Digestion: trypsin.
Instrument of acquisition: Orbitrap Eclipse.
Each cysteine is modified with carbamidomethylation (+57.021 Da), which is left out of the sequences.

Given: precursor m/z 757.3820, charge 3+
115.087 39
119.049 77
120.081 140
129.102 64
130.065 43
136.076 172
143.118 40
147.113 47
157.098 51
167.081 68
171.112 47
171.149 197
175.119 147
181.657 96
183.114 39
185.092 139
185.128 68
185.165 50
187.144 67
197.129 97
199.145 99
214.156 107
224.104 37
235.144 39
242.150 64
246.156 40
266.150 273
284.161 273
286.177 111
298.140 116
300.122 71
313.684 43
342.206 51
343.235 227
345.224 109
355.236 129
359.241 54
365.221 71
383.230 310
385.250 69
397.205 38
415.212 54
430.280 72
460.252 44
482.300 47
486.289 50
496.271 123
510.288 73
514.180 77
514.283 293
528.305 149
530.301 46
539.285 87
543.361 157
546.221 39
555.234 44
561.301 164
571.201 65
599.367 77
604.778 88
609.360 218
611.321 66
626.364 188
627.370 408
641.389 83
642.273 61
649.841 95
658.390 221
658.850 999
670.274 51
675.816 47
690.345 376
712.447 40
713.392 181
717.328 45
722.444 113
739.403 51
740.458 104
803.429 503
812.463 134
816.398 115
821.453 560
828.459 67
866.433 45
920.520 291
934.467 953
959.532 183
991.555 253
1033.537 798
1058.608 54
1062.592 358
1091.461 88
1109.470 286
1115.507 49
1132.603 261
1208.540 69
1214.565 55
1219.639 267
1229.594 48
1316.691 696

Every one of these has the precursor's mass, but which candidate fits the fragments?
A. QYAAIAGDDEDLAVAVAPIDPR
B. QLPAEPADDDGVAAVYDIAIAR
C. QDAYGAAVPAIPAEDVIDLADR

Option: B; peptide: QLPAEPADDDGVAAVYDIAIAR.

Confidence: 0.99
Interpreted peaks: y1 = 175.119, y2 = 246.156, y3 = 359.241, y4 = 430.280, y5 = 543.361, y6 = 658.390, y7 = 821.453, y8 = 920.520, y9 = 991.555, y10 = 1062.592, y17++ = 866.433, b2 = 242.150, b5 = 539.285, b11 = 1109.470, b12 = 1208.540, y7-H2O = 803.429, y13-NH3 = 1316.691, y13-NH3++ = 658.850, b7-NH3 = 690.345, b11-H2O = 1091.461, a2 = 214.156, int(PAE) = 298.140, int(PADDD) = 514.180, int(PADDDG) = 571.201, imm(Y) = 136.076
Probably mixed in: VVPSVVMLETDLGR, charge 2, m/z 757.92; its peaks: b2 = 199.145, y3 = 345.224, b4 = 383.230, y4 = 460.252, b5 = 482.300, y5 = 561.301, y8 = 934.467, y9 = 1033.537, y10 = 1132.603, y11 = 1219.639